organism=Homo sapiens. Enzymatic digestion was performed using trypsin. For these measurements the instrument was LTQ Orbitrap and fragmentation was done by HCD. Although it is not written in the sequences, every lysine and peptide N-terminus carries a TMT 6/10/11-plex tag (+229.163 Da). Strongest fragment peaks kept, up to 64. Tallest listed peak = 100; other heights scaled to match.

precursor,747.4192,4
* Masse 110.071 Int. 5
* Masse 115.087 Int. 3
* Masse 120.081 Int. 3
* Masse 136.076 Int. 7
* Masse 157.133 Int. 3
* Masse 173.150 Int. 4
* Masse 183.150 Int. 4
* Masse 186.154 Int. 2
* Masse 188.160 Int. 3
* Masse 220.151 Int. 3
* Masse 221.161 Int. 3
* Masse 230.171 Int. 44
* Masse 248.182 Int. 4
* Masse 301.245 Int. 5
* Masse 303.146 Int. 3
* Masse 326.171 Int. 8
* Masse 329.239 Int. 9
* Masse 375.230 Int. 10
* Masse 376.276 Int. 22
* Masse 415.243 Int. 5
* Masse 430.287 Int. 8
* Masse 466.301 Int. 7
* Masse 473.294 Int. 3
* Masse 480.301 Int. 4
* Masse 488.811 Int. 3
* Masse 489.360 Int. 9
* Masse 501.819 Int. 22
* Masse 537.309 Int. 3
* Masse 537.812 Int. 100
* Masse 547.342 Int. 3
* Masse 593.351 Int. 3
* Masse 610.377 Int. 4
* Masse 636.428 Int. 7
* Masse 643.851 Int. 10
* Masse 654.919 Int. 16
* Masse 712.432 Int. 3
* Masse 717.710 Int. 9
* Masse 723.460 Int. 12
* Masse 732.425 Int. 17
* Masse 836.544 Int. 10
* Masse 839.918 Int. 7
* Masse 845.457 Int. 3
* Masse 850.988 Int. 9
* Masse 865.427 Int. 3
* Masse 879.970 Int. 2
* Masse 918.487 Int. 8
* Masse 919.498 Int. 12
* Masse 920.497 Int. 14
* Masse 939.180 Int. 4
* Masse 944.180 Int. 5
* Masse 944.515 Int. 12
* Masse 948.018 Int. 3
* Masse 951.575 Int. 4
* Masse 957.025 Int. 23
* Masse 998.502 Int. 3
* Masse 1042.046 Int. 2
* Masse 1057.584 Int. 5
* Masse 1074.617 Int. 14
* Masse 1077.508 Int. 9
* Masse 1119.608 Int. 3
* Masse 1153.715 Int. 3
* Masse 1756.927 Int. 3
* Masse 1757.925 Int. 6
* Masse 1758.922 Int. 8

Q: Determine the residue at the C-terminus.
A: The residue is lysine (K).

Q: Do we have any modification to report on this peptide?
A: None to report.

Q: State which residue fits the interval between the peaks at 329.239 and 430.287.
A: The step is 101.048; threonine (T) has residue mass 101.048 and matches it.

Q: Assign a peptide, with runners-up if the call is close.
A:
#1 VTYRPLDPDNYDKDLSFIK (firm, 99%)

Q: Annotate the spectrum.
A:
376.28,y1
489.36,y2
636.43,y3
723.46,y4
836.54,y5
951.58,y6
654.92,y7^2
712.43,y8^2
850.99,y10^2
957.03,y12^2
1119.61,y15^2
329.24,b1
430.29,b2
593.35,b3
375.23,b4^2
480.30,b6^2
1074.62,b7
537.81,b7^2
643.85,b9^2
839.92,b12^2
717.71,b14^3
948.02,y12-H2O^2
732.43,b4-NH3
415.24,b5-NH3^2
1057.58,b7-NH3
301.25,a1
326.17,internal-PLD
473.29,internal-DK
120.08,immonium F
136.08,immonium Y
230.17,intact tag

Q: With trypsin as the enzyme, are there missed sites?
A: It contains 1, located after K13.

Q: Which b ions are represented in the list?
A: b1, b2, b3, b4, b6, b7, b9, b12 and b14.